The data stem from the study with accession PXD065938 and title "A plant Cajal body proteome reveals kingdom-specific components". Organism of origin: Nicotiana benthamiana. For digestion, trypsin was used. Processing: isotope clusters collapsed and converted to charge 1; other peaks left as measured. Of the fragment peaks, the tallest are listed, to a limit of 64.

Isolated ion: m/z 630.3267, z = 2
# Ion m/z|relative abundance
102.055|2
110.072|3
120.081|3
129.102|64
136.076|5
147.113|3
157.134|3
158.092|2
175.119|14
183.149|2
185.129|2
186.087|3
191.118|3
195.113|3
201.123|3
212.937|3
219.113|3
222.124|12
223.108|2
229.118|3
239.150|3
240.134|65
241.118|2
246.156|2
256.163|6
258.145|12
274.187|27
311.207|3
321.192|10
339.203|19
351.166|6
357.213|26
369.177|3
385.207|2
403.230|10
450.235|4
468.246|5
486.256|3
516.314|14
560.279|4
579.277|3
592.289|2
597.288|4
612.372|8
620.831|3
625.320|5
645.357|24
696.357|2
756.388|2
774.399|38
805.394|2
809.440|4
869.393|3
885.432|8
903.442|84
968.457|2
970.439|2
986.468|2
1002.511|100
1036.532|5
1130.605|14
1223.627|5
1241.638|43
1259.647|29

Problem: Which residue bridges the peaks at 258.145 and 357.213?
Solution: With a residue mass of 99.068, valine (V) matches the gap of 99.068.

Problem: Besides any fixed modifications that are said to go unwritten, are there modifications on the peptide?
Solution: Yes. Reportable: deamidation on Q1.

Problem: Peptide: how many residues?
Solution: Length: 10 residues.

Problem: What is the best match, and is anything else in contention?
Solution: Q(deam)KVEEEIEVR [0.99]

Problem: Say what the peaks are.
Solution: 1002.511 -> y8; 903.442 -> y7; 240.134 -> b2-H2O; 774.399 -> y6; 1259.647 -> prec; 274.187 -> y2; 357.213 -> b3; 645.357 -> y5; 339.203 -> b3-H2O; 175.119 -> y1; 516.314 -> y4; 1130.605 -> y9; 258.145 -> b2; 403.230 -> y3; 885.432 -> y7-H2O; 468.246 -> b4-H2O; 597.288 -> b5-H2O; 229.118 -> internal VE; 486.256 -> b4; 201.123 -> internal VE-CO; 756.388 -> y6-H2O; 986.468 -> b8; 968.457 -> b8-H2O; 102.055 -> a1; 241.118 -> b2-NH3; 158.092 -> y1-NH3